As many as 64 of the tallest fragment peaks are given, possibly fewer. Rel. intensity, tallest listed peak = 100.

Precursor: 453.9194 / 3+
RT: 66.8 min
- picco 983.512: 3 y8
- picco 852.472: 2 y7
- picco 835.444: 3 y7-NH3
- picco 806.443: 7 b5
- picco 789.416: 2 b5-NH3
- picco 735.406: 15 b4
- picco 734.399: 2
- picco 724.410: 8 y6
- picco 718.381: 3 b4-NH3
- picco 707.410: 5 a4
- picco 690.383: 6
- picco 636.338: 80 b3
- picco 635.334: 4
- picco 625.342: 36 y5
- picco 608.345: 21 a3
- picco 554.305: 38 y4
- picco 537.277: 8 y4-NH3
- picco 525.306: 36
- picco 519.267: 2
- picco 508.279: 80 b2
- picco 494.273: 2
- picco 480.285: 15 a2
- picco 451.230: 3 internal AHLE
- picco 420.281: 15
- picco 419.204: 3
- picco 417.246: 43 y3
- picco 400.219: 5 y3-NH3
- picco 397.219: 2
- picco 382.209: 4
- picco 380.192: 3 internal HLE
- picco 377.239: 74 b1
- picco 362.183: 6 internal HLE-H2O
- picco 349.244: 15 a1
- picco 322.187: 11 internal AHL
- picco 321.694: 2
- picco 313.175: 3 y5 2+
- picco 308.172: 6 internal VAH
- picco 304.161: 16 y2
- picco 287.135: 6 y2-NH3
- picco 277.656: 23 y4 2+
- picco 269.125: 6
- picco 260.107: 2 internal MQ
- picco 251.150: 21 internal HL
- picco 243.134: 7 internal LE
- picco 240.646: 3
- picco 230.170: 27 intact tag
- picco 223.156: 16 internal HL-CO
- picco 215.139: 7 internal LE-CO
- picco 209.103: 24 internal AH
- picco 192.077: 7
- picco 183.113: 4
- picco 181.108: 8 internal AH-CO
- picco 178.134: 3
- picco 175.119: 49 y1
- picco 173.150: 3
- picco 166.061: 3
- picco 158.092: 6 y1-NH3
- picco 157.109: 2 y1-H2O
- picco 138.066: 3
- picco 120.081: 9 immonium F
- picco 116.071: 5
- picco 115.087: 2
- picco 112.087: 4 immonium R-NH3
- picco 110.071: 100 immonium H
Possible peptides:
  [+229.1629]-FMQVAHLER: 99%
Modifications: a TMT 6/10/11-plex tag on the N-terminus
Formula: C58[13C]4H99N16[15N]O15S
Calculated mass: 1358.7332 Da
Precursor mass error: +2.3 ppm
Intensity explained: 88%
Bond coverage: 8 of 8
Measured neutral mass: 1358.736 Da
Specificity: one end was not made by the enzyme
Order not shown by the fragments: none

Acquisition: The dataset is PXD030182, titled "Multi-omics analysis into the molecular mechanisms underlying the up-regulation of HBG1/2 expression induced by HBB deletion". The sample material stems from Homo sapiens. Conditions of this sample: strain: HUDEP2; material: cells; mixed conditions: wild type and HBB knockout. The protease here was trypsin. Fragmentation by HCD; spectra measured on LTQ Orbitrap.